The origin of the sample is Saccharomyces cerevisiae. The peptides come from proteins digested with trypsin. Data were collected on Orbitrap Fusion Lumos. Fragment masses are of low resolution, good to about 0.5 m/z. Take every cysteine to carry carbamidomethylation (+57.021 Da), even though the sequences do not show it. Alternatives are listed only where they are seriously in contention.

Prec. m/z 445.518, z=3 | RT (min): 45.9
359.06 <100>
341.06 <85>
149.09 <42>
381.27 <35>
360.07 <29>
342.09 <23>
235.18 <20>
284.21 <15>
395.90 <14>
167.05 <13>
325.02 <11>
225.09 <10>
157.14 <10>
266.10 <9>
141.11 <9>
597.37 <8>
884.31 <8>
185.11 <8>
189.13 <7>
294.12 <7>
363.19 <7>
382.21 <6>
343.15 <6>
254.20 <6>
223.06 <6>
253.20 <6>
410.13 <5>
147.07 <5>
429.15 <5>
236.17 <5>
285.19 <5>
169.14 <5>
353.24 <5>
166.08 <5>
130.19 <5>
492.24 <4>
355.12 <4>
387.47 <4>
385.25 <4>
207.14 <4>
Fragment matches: 147.07 is y1 +K, 284.21 is y2 +H, 381.27 is y3 +P, 597.37 is y5 +SE, 385.25 is y7++ +GD, 884.31 is y8 +D, 130.19 is y1-NH3, 266.10 is y2-H2O, 363.19 is y3-H2O, 167.05 is b2-H3PO4, 254.20 is b3-H3PO4, 353.24 is b4-H3PO4, 382.21 is y3 13C
Top candidate: S(+79.97)PSVDGDSEPHK (0.75); alternatively SPS(+79.97)VDGDSEPHK (0.15)
The fragments leave the site open.
Protein match: Proline-specific permease (PUT4, P15380)
Measured neutral mass: 1333.532 Da